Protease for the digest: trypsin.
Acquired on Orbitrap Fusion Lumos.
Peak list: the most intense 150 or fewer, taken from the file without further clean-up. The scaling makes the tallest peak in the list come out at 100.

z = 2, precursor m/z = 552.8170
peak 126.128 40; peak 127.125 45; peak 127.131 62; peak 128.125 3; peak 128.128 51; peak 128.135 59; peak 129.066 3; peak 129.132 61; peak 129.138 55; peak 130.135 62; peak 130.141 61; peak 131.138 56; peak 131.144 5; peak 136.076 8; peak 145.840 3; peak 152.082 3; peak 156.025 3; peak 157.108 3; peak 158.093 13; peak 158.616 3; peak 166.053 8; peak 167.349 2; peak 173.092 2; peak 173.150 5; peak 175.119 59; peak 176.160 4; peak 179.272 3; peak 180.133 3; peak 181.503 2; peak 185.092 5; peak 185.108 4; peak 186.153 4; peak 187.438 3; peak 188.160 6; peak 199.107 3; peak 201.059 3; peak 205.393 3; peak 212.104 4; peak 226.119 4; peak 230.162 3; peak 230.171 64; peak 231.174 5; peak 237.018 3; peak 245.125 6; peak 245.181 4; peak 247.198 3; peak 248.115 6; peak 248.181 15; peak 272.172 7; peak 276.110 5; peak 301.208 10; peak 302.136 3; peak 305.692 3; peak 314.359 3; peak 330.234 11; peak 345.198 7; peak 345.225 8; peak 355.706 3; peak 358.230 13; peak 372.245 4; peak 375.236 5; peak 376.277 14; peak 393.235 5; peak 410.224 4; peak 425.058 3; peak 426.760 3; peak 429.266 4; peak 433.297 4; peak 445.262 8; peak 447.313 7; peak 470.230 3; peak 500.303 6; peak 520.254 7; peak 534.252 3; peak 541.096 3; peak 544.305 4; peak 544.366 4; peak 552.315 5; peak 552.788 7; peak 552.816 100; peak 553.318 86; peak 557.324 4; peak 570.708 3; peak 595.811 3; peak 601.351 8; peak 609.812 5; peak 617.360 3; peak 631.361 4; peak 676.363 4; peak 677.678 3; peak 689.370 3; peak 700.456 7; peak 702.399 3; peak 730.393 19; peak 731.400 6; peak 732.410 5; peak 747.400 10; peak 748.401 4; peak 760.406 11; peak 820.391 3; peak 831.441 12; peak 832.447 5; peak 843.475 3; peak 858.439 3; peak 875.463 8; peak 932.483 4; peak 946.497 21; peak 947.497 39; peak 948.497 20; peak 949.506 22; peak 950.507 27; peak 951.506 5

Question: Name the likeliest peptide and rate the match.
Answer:
* (tmt)-QAATELSR (firm)

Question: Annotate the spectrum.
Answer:
- 126.128: reporter ion
- 127.125: reporter ion
- 127.131: reporter ion
- 128.125: reporter ion
- 128.128: reporter ion
- 128.135: reporter ion
- 129.132: reporter ion
- 129.138: reporter ion
- 130.135: reporter ion
- 130.141: reporter ion
- 131.138: reporter ion
- 131.144: reporter ion
- 157.108: y1-H2O
- 158.093: y1-NH3
- 175.119: y1
- 230.171: intact tag
- 231.174: intact tag isotope
- 245.125: y2-NH3
- 302.136: ATE internal
- 330.234: a1
- 358.230: b1
- 375.236: y3
- 429.266: b2
- 500.303: b3
- 544.305: parent-NH3++
- 552.816: parent++
- 553.318: parent++ isotope
- 601.351: b4
- 676.363: y6
- 702.399: a5
- 730.393: b5
- 731.400: b5 isotope
- 732.410: b5 2nd isotope
- 747.400: y7
- 748.401: y7 isotope
- 843.475: b6
Further peaks fit a co-eluting peptide: (tmt)-QSVSEAVR, 2+, precursor 552.82. Ions: y3 345.225, b2 445.262, b4 631.361, b5 760.406, b6 831.441